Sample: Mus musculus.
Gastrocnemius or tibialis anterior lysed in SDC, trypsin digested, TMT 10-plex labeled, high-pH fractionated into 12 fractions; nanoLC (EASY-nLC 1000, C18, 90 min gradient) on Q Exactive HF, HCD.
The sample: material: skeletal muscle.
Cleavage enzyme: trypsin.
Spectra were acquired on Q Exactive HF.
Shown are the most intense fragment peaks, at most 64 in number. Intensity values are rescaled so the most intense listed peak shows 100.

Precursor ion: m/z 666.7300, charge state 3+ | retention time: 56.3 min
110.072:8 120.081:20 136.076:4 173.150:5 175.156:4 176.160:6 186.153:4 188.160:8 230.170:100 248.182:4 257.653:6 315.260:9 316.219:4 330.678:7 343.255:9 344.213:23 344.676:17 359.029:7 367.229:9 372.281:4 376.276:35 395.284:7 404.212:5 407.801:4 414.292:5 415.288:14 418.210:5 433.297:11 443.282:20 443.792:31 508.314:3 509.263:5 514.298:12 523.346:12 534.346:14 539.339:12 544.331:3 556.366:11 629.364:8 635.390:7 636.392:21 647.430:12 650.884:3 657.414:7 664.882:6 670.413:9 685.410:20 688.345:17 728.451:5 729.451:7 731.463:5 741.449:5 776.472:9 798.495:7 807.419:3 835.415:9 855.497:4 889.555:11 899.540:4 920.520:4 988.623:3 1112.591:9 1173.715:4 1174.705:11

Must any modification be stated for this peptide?
Yes. Present: a TMT 6/10/11-plex tag on the N-terminus, a TMT 6/10/11-plex tag on K3 and a TMT 6/10/11-plex tag on K12.

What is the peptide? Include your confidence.
[TMT6plex]-IAK[TMT6plex]DEGANAFFK[TMT6plex]
Match confidence: near certain

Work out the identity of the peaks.
- 230.170: tag ion
- 376.276: y1+
- 443.792: b4++
- 120.081: F immonium
- 523.346: y2+
- 315.260: a1+
- 343.255: b1+
- 670.413: y3+
- 1112.591: y8+
- 629.364: b8++
- 664.882: b9++
- 414.292: b2+
- 741.449: y4+
- 855.497: y5+
- 508.314: b5++
- 544.331: int. AK[TMT6plex]D
Looks chimeric with: [TMT6plex]-NVLELTGK[TMT6plex] [z=2] - y2+ 433.297, b2+ 443.282, y3+ 534.346, b3+ 556.366, y4+ 647.430, b4+ 685.410, y5+ 776.472, b5+ 798.495, y6+ 889.555, b6+ 899.540, y7+ 988.623